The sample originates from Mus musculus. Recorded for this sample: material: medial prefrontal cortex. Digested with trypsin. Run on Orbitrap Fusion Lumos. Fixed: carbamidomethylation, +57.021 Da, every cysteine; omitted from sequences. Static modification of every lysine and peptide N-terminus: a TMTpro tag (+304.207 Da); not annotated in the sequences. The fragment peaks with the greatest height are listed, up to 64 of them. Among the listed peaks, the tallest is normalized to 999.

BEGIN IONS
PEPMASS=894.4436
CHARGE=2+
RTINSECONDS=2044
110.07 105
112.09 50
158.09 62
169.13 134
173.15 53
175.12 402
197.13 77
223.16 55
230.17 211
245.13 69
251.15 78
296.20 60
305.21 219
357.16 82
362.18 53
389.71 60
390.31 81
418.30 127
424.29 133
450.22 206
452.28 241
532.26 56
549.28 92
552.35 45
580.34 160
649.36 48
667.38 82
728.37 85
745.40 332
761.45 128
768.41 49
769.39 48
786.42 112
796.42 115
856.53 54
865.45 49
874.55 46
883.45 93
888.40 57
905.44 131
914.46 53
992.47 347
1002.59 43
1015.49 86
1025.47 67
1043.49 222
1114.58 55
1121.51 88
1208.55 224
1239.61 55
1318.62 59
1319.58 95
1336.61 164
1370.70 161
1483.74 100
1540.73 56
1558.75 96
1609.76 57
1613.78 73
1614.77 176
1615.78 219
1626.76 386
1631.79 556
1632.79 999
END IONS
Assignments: 175.12 (y1 +R); 450.22 (y4 +GMS); 549.28 (y5 +V); 745.40 (y7 +PV); 905.44 (y8 +C); 992.47 (y9 +S); 1121.51 (y10 +E); 1208.55 (y11 +S); 1336.61 (y12 +Q); 452.28 (b1 +F); 580.34 (b2 +Q); 667.38 (b3 +S); 796.42 (b4 +E); 883.45 (b5 +S); 1043.49 (b6 +C); 1239.61 (b8 +PV); 1613.78 (b12); 158.09 (y1-NH3); 245.13 (y2-NH3); 532.26 (y5-NH3); 728.37 (y7-NH3); 888.40 (y8-NH3); 1319.58 (y12-NH3); 649.36 (b3-H2O); 865.45 (b5-H2O); 1025.47 (b6-H2O); 424.29 (a1); 552.35 (a2); 1015.49 (a6); 169.13 (PV-CO internal); 197.13 (PV internal); 296.20 (PVV internal); 357.16 (CPV internal); 112.09 (imm. R-NH3); 305.21 (tag ion)
Leading candidate: FQSESCPVVGMSR (prob. 99%)
Precursor error: +3.3 ppm | Share of listed intensity explained: 51% | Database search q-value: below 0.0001 | Protein match: Kinesin-like protein KIF1A (Kif1a, P33173) | Taxon: Mus musculus | Residues whose order the peaks leave open: P7-V8, G10-S12